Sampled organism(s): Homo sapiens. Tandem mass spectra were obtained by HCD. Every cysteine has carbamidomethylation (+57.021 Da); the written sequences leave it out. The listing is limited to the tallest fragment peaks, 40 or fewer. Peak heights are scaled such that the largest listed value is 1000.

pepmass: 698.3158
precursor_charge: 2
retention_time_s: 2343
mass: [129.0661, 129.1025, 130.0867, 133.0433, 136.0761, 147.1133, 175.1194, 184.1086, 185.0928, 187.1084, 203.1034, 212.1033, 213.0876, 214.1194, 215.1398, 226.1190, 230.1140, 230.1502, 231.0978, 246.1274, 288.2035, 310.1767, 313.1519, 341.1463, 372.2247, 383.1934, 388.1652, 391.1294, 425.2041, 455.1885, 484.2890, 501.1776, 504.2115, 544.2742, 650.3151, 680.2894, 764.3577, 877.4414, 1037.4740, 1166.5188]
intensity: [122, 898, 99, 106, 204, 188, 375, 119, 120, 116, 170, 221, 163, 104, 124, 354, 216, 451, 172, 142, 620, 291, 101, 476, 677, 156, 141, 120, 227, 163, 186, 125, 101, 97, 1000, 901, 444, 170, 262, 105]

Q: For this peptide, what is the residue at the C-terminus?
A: Residue: lysine (K).

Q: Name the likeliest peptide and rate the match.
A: GATECINPQDYK
Assignment confidence: firm

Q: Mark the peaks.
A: 129.07 (b2); 129.10 (y1-H2O); 130.09 (y1-NH3); 133.04 (C(cam) immonium); 136.08 (Y immonium); 147.11 (y1); 212.10 (b3-H2O); 230.11 (b3); 310.18 (y2); 341.15 (b4-H2O); 388.17 (int(CIN)); 391.13 (int(TEC)); 425.20 (y3); 455.19 (int(NPQD)); 501.18 (b5-H2O); 504.21 (int(TECI)); 650.32 (y5); 764.36 (y6); 877.44 (y7); 1037.47 (y8); 1166.52 (y9)

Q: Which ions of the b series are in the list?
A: b2 and b3.

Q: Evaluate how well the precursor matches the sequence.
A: The error is +2.4 ppm, given a calculated m/z of 698.3141.